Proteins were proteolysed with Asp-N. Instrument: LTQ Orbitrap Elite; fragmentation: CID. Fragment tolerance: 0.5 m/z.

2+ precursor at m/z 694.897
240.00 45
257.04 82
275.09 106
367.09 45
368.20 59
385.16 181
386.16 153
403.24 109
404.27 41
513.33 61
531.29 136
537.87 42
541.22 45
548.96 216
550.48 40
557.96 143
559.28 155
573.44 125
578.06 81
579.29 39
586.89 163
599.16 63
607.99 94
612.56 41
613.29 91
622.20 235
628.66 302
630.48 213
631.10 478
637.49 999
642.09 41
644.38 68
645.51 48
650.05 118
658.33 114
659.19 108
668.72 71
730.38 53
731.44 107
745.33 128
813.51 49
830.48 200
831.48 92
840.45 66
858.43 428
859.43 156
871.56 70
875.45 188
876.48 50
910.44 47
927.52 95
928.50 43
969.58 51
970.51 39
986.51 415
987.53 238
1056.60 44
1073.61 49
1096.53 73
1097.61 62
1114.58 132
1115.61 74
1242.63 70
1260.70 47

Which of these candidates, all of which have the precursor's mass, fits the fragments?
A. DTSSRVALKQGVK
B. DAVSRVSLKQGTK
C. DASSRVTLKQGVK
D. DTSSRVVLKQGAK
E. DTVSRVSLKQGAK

E, which is DTVSRVSLKQGAK. Matched b and y ions: 6 for A, 4 for B, 7 for C, 13 for D and 18 for E.

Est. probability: 99%
What each peak is: {"637.49": "y_12(2+)", "858.43": "b_8", "986.51": "y_9 or b_9", "830.48": "y_8", "385.16": "b_4-H2O or y_4-H2O", "586.89": "y_11(2+)", "859.43": "b_8 13C", "559.28": "b_5", "557.96": "b_10(2+)", "531.29": "y_5", "1114.58": "b_10", "745.33": "b_7", "658.33": "b_6", "403.24": "y_4 or b_4", "731.44": "y_7", "275.09": "y_3", "831.48": "y_8 13C", "257.04": "y_3-H2O", "1115.61": "b_10 13C", "1096.53": "b_10-H2O", "1242.63": "b_12", "644.38": "y_6", "840.45": "b_8-H2O", "513.33": "y_5-H2O", "1073.61": "y_10", "813.51": "y_8-NH3", "541.22": "b_5-H2O", "1056.60": "y_10-NH3"}